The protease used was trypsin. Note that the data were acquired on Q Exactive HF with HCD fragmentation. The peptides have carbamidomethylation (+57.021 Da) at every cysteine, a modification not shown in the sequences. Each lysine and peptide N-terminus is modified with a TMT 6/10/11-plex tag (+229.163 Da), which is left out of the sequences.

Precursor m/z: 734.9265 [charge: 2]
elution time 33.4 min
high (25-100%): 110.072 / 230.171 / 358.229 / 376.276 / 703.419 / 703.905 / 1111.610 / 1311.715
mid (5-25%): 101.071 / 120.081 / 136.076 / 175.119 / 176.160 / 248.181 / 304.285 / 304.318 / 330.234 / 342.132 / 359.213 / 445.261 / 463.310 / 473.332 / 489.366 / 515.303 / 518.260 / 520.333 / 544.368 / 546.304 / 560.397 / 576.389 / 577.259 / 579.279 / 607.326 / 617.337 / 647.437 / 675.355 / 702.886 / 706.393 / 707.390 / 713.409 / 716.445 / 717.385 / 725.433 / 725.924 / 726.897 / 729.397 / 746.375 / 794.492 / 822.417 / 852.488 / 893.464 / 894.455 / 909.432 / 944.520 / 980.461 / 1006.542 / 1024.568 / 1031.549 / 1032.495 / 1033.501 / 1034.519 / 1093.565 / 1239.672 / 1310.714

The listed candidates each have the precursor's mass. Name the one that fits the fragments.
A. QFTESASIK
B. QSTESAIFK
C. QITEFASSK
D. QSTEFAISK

D; QSTEFAISK.

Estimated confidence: 0.99
Peak annotations: 376.28 is y1; 463.31 is y2; 576.39 is y3; 647.44 is y4; 794.49 is y5; 1024.57 is y7; 1111.61 is y8; 358.23 is b1; 445.26 is b2; 546.30 is b3; 675.36 is b4; 822.42 is b5; 893.46 is b6; 1006.54 is b7; 1093.57 is b8; 330.23 is a1; 725.92 is precursor-H2O 2+; 101.07 is immonium Q; 120.08 is immonium F; 230.17 is intact tag